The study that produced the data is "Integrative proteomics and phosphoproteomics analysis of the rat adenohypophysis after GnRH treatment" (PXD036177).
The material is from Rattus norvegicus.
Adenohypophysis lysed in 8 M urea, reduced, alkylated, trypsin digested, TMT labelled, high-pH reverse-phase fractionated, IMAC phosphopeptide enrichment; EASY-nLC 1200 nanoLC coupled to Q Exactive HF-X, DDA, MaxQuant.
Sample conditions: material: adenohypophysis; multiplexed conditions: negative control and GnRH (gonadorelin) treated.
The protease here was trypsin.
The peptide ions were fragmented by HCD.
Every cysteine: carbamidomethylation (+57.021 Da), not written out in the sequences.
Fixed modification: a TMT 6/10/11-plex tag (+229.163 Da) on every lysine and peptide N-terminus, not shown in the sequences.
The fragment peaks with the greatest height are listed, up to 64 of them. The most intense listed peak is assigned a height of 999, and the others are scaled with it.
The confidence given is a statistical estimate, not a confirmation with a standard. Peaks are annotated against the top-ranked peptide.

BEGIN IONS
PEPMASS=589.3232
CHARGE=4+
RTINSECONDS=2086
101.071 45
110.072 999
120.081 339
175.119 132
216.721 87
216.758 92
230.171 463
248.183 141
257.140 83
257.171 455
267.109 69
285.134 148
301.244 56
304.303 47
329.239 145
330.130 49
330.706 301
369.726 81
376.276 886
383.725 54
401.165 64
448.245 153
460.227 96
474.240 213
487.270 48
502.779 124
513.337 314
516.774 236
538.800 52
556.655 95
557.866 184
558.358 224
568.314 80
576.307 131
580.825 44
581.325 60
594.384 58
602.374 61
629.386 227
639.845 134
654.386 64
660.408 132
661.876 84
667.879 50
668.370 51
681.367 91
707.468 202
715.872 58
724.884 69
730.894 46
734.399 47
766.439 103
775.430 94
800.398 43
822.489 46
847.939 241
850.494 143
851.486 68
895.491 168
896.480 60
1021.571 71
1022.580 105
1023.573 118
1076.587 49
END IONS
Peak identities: 376.276: y1 +K | 513.337: y2 +H | 257.171: y2(2+) | 660.408: y3 +F | 330.706: y3(2+) | 775.430: y4 +D | 1076.587: y7 +TSL | 538.800: y7(2+) | 661.876: y9(2+) +FV | 487.270: y10(3+) +H | 629.386: b4 | 766.439: b5 +H | 383.725: b5(2+) | 895.491: b6 +E | 448.245: b6(2+) | 516.774: b7(2+) +H | 639.845: b9(2+) +FV | 847.939: b13(2+) | 681.367: b10-18(2+) | 724.884: b11-18(2+) | 257.140: int. HF-28 | 267.109: int. HE | 285.134: int. HF | 110.072: H immonium | 120.081: F immonium | 230.171: cleaved tag
Sequences that fit:
1. TLNAHEHFVTSLDFHK	0.99
Mods: only the fixed ones | Formula: C102[13C]8H166N26[15N]2O29 | Monoisotopic mass: 2353.2585 Da | Intensity explained: 63% | Bonds covered: 9 of 15 | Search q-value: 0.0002 | Protein's organism: Rattus norvegicus | Precursor neutral mass: 2353.264 Da | Order not shown by the fragments: T1-A4, F8-V9, T10-L12